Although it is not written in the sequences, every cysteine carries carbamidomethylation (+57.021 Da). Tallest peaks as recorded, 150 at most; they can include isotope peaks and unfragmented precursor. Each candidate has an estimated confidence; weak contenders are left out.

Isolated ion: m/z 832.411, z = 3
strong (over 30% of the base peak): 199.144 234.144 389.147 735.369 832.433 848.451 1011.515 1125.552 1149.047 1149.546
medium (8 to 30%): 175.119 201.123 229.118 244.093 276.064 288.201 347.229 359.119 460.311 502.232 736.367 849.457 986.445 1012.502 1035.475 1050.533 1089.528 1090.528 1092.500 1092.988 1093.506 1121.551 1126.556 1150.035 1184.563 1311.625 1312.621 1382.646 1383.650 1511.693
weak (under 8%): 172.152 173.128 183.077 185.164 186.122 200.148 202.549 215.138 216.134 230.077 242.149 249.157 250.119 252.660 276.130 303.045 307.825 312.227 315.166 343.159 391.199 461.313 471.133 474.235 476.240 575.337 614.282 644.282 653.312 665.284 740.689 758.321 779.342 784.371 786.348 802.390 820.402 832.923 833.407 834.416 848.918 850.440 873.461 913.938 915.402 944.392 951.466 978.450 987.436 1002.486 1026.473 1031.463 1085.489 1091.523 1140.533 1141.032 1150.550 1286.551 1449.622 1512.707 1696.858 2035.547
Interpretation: VVIDNEEGKEAWNYICDLISK
Estimated probability: 0.99
Formula: C110H171N27O37S
Theoretical neutral mass: 2494.2050 Da
Matched intensity: 63%
Bond coverage: 14 of 20
Measured neutral mass: 2494.211 Da
Peaks accounted for:
- 199.14: b2
- 735.37: y6
- 234.14: y2
- 1011.52: y8
- 848.45: y7
- 1125.55: y9
- 1149.55: y19^2 iso1
- 1149.05: y19^2
- 389.15: int(ICD)
- 849.46: y7 iso1
- 1311.63: y10
- 347.23: y3
- 1126.56: y9 iso1
- 1312.62: y10 iso1
- 736.37: y6 iso1
- 1092.50: y18^2
- 229.12: int(ID)
- 460.31: y4
- 201.12: int(IS)
- 1184.56: b11
- 502.23: int(ICDL)
- 276.06: int(CD)
- 1511.69: y12
- 244.09: int(NE)
- 359.12: int(DNE)
- 575.34: y5
- 653.31: b6-17
- 1140.53: y19-17^2
- 848.92: y14^2
- 1512.71: y12 iso1
- 173.13: int(IS-28)
- 343.16: int(IDN)
- 216.13: y2-18
- 312.23: b3
- 230.08: int(DN)
- 1141.03: y19-17^2 iso1
- 820.40: y13^2
- 1026.47: y17-17^2
- 186.12: int(GK)
- 315.17: int(EGK)
- 391.20: int(NYI)
- 200.15: b2 iso1
- 461.31: y4 iso1

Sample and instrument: Sample details: organism: human gut metagenome; material: feces; clinical group: healthy; extract: protein fraction from sequential DNA/RNA/protein extraction, in-gel tryptic digest. Peptides were produced with trypsin as the protease. Which instrument? Q Exactive HF.